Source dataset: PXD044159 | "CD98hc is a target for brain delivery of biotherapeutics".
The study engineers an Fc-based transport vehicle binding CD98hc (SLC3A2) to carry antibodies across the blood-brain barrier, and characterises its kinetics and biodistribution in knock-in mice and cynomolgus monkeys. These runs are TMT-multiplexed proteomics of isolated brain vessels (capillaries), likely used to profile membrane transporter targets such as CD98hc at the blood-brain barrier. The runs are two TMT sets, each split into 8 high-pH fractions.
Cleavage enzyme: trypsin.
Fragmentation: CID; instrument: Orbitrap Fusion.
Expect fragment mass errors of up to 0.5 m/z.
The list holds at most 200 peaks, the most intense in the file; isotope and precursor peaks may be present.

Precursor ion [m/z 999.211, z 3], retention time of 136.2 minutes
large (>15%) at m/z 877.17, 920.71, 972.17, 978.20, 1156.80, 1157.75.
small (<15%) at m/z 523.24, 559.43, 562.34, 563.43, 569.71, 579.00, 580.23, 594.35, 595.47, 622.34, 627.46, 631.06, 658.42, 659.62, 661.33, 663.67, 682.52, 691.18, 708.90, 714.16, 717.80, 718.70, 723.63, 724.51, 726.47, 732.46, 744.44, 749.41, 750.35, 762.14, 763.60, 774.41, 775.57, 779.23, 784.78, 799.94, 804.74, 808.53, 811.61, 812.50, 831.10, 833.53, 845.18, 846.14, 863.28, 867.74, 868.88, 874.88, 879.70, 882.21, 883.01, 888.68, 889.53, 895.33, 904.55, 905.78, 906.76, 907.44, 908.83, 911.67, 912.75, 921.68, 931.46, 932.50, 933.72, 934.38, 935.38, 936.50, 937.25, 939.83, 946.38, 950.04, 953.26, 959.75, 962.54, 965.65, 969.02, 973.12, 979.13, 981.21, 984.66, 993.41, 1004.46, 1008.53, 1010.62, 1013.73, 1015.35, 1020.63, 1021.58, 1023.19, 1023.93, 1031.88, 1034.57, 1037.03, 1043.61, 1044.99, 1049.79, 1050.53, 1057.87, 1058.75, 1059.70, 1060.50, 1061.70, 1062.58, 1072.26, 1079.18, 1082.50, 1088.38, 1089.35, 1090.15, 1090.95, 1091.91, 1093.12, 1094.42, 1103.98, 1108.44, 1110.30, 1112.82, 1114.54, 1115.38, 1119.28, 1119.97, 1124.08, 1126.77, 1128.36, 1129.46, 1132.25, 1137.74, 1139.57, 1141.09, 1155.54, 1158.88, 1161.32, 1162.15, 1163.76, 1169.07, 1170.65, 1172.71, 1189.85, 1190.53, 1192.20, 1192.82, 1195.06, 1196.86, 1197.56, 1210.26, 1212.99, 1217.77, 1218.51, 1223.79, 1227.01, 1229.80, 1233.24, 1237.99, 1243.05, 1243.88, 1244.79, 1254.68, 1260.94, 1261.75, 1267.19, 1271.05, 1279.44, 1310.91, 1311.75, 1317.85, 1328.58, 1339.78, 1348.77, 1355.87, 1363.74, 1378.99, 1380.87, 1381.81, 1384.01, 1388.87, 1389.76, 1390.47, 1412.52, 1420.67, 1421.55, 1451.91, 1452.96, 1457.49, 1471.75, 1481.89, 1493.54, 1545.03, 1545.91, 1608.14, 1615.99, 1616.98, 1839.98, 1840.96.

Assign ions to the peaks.
920.71 = b17(2+), 1156.80 = y8, 1157.75 = y8 isotope, 877.17 = b16(2+), 1243.88 = y9, 579.00 = y8(2+), 1244.79 = y9 isotope, 1388.87 = b12, 1615.99 = b15, 1380.87 = y10, 1545.03 = b14, 1260.94 = b10, 1616.98 = b15 isotope, 1381.81 = y10 isotope, 1059.70 = y7, 1451.91 = y11, 1545.91 = b14 isotope, 1217.77 = b23(2+), 1389.76 = b12 isotope, 1452.96 = y11 isotope, 1261.75 = b10 isotope

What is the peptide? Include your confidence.
#1 [TMT6plex]-AGQM[Oxidation]VTVWAAGAGVAHSPPSTLVWK[TMT6plex] (near certain, 99%)

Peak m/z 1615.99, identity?
Ion b15 is the peak at m/z 1615.99: the first 15 residues (AGQMVTVWAAGAGVA), charge 1+.

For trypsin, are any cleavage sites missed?
Missed sites: 0.

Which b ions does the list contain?
b10, b12, b14, b15, b16, b17 and b23.